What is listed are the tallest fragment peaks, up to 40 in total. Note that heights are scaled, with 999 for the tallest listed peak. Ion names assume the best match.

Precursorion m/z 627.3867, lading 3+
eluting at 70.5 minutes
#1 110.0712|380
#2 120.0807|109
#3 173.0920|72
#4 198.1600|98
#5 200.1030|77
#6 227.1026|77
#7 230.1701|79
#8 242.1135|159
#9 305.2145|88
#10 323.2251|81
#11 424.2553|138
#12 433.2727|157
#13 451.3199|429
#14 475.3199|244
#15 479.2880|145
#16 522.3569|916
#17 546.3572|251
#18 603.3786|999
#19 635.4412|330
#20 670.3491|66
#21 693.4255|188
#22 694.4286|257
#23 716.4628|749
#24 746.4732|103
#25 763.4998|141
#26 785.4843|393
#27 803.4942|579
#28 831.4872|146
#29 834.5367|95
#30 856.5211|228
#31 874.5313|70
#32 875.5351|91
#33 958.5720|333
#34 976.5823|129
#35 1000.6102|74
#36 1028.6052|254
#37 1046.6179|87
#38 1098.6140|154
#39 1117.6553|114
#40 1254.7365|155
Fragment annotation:
y1 +K[+304.2071] 451.32
y2 +A 522.36
y3 +I 635.44
y4 +Q 763.50
y5 +A 834.54
b2 +[+304.2071]-GL 475.32
b3 +Q 603.38
b4 +L 716.46
b5 +S 803.49
b6 +A 874.53
b8 +TA 1046.62
b9 +A 1117.66
y4-NH3 746.47
b5-H2O 785.48
b6-H2O 856.52
b8-H2O 1028.61
int AT 173.09
int AQ 200.10
tag ion 305.21
Suggested sequence: [+304.2071]-GLQLSATAAQIAK[+304.2071] - 99%
Mods: a TMTpro tag on the N-terminus and a TMTpro tag on K13 | Elemental formula: C71[13C]14H148N18[15N]4O24 | Monoisotopic mass: 1879.1388 Da | Explained intensity: 65% | Bond coverage: 10 of 12 | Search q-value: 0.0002 | Protein's organism: Rattus norvegicus | Measured neutral mass: 1879.138 Da

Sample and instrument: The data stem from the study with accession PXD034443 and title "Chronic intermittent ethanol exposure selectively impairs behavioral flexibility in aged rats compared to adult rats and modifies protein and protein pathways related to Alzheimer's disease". Sample: Rattus norvegicus. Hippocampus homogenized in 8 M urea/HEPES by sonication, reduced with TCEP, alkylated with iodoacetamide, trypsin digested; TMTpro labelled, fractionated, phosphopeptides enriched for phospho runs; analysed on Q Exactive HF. Recorded for this sample: material: hippocampus; time: young adult (8 weeks old at start); tmt mix: ethanol gavage and water gavage rats; fraction: 14. The peptides come from proteins digested with trypsin. The peptides were measured on Q Exactive HF.